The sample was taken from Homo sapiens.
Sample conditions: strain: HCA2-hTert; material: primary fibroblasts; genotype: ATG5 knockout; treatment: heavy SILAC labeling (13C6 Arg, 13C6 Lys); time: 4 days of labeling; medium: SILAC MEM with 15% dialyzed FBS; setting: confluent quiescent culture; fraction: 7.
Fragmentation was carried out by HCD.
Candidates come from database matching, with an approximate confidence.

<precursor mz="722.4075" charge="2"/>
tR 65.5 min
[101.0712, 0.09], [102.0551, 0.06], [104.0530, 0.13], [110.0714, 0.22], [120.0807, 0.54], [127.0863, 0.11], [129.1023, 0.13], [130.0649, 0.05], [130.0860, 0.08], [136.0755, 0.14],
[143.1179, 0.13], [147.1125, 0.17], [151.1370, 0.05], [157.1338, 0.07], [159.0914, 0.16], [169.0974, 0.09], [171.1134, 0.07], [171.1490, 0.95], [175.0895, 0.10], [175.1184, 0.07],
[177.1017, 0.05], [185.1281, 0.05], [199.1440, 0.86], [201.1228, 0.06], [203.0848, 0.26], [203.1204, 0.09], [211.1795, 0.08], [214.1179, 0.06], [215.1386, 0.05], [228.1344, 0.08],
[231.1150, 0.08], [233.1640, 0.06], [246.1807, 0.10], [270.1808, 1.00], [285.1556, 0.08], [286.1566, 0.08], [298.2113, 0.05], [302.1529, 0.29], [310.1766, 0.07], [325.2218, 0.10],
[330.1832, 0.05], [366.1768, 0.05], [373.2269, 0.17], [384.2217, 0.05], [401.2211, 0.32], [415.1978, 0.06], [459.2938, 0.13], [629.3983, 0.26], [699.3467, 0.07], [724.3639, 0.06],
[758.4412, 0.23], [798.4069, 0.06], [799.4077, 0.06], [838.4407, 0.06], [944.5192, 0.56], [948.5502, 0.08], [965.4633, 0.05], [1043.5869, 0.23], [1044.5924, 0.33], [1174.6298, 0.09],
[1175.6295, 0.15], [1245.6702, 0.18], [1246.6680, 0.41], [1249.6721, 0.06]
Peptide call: VVAMVWEGLNVVK
ID confidence: 99%
PTMs: none | Monoisotopic mass: 1442.7956 Da | Error: +3.4 ppm | Share of listed intensity explained: 67% | Cleavages seen: 9 of 12 | Order taken from the database: G8-L9, N10-V11
Fragment annotation: 147.1125 is y(1), 246.1807 is y(2), 459.2938 is y(4), 629.3983 is y(6), 758.4412 is y(7), 944.5192 is y(8), 1043.5869 is y(9), 1174.6298 is y(10), 1245.6702 is y(11), 199.1440 is b(2), 270.1808 is b(3), 401.2211 is b(4), 129.1023 is y(1)-H2O, 130.0860 is y(1)-NH3, 171.1490 is a(2), 373.2269 is a(4), 143.1179 is VA-CO internal, 171.1134 is VA internal, 175.0895 is AM-CO internal, 203.0848 is AM internal, 203.1204 is MV-CO internal, 214.1179 is NV internal, 228.1344 is LN internal, 231.1150 is MV internal, 285.1556 is GLN internal, 286.1566 is VW internal, 302.1529 is VAM internal, 384.2217 is GLNV internal, 415.1978 is VWE internal, 102.0551 is immonium E, 104.0530 is immonium M, 159.0914 is immonium W